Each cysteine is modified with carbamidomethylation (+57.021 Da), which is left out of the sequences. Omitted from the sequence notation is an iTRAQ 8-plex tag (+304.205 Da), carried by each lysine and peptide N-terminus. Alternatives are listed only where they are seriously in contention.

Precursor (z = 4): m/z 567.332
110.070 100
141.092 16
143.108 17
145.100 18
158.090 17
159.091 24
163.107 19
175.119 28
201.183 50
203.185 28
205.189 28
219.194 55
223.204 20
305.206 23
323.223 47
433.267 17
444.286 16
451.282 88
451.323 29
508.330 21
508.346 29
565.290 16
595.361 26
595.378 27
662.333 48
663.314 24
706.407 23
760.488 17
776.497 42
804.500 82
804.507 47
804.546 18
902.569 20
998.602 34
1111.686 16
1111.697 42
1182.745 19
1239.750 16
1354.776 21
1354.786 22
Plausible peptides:
#1 RPVFPPLAGDGFLSGK (confidence 0.99)
Molecular formula: C92[13C]14H168N26[15N]2O26
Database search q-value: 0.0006
Protein match: RNA-binding protein PNO1 (PNO1, A0ABI7YYK9)
Protein positions: 57-72
Organism: Felis catus
Neutral mass: 2265.299 Da
Labelled peaks: 451.323 y1 | 508.346 y2 | 595.378 y3 | 804.507 b4 | 451.282 b5++ | 998.602 b6 | 1111.697 b7 | 1182.745 b8 | 1239.750 b9 | 1354.776 b10 | 706.407 b11++

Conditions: Sample origin: Felis catus. The sample: time: 7 days post-infection. Enzyme: trypsin. Spectra were acquired on TripleTOF 5600.